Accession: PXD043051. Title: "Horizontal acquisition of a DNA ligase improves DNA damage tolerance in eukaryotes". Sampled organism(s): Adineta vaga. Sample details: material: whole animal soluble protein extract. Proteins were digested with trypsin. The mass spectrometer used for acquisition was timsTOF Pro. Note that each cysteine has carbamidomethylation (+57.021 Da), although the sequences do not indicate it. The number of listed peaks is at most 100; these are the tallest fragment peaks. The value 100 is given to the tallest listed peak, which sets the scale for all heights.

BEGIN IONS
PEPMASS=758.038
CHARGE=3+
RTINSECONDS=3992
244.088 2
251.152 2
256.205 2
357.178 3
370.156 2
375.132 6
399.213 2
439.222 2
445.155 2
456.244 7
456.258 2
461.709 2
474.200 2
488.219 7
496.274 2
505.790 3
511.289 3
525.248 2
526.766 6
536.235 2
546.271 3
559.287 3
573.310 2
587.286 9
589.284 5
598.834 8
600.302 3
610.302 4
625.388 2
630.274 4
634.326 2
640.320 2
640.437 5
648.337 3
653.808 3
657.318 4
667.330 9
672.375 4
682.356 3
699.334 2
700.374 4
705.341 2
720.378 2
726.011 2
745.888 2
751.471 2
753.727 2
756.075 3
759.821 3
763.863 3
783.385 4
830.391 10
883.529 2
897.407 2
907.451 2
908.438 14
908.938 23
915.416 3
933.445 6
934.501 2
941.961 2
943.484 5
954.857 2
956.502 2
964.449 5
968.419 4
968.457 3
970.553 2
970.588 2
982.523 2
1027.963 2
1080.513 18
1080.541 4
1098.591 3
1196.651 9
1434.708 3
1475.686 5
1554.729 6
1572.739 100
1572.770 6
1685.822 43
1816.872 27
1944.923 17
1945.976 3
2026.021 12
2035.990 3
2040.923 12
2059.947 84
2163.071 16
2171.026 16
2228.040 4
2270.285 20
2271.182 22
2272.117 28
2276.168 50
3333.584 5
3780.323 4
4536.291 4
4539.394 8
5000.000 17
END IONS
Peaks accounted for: 399.213 is y3+ +HSR, 610.302 is y5+ +NP, 667.330 is y6+ +G, 830.391 is y7+ +Y, 943.484 is y8+ +L, 1080.541 is y9+ +H, 1475.686 is y12+ +YMT, 1572.739 is y13+ +P, 1685.822 is y14+ +L, 1816.872 is y15+ +M, 908.938 is y15++, 1944.923 is y16+ +Q, 2059.947 is y17+ +D, 456.244 is b4+, 587.286 is b5+ +M, 700.374 is b6+ +L, 1554.729 is y13-H2O+, 964.449 is y16-NH3++, 439.222 is b4-NH3+, 682.356 is b6-H2O+, 559.287 is a5+, 672.375 is a6+, 2272.117 is p+, 251.152 is int(HL), 357.178 is int(LDQ), 370.156 is int(MTH), 375.132 is int(DQM), 488.219 is int(LDQM), 630.274 is int(PYMTH)
Proposed peptides:
#1 VLDQMLPYMTHLYGNPHSR | 0.99
Monoisotopic mass: 2271.0929 Da
Bond coverage: 12 of 18
Neutral mass: 2271.092 Da
Order taken from the database: V1-L2, Y8-T10, N15-P16, H17-R19